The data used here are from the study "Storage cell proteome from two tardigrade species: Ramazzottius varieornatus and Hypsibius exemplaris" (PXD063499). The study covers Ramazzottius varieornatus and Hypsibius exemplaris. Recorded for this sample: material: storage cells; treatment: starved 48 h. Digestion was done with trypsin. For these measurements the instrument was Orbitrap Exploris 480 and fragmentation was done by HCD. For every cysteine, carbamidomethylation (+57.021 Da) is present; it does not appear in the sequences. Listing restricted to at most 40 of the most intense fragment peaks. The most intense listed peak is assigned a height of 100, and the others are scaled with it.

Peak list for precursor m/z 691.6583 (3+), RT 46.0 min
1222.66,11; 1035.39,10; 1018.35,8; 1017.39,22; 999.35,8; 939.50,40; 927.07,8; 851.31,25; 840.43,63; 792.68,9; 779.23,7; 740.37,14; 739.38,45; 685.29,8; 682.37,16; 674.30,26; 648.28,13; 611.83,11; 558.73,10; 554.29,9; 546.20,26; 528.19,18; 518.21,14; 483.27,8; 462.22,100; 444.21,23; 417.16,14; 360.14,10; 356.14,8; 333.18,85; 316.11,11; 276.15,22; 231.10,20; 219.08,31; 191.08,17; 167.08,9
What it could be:
- M[+15.9949]AESVDSDPSVVTGGAAGAAHK | 90%
PTMs: oxidation on M1
Elemental formula: C84H137N25O34S
Calculated monoisotopic mass: 2071.9480 Da
Mass error: +2.4 ppm
Matched intensity: 40%
Bond coverage: 8 of 21
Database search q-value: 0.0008
Peak assignments:
191.08,a2
219.08,b2
417.16,int VDSD
483.27,y5
611.83,y14^2+
682.37,y8
739.38,y9
840.43,y10
851.31,b8
939.50,y11
1017.39,b10-H2O
1035.39,b10
1222.66,y14